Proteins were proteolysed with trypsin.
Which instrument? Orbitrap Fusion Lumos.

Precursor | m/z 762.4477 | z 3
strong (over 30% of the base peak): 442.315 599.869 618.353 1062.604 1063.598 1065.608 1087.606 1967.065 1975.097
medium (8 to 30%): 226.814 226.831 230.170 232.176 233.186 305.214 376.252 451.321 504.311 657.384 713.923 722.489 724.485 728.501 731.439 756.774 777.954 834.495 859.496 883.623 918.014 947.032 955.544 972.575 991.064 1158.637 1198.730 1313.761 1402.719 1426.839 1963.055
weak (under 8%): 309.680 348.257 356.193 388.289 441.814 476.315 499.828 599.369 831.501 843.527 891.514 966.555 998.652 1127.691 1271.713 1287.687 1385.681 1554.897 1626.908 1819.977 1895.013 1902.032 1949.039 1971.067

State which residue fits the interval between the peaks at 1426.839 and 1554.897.
The step is 128.058; glutamine (Q) has residue mass 128.059 and matches it.

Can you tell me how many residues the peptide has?
12 residues.

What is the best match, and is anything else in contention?
(+304.21)-AQNLQLDAEDK(+304.21)K(+304.21) (0.99)

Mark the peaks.
cleaved tag 305.21
a1 348.26
int(QNL) 356.19
b1 376.25
y2^2 442.32
y1 451.32
a2 476.32
y3^2 499.83
b2 504.31
y5^2 599.87
b3 618.35
y6^2 657.38
y7^2 713.92
b4 731.44
p-NH3^3 756.77
y8^2 777.95
a5 831.50
y9^2 834.50
b5 859.50
y2 883.62
y10^2 891.51
b11^2 918.01
y11-NH3^2 947.03
y11^2 955.54
b6 972.58
y3 998.65
b7 1087.61
y4 1127.69
b8 1158.64
y5 1198.73
b9 1287.69
y6 1313.76
b10-NH3 1385.68
b10 1402.72
y7 1426.84
y8 1554.90

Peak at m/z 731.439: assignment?
Ion b4 is the peak at m/z 731.439: the first 4 residues (AQNL), charge 1+.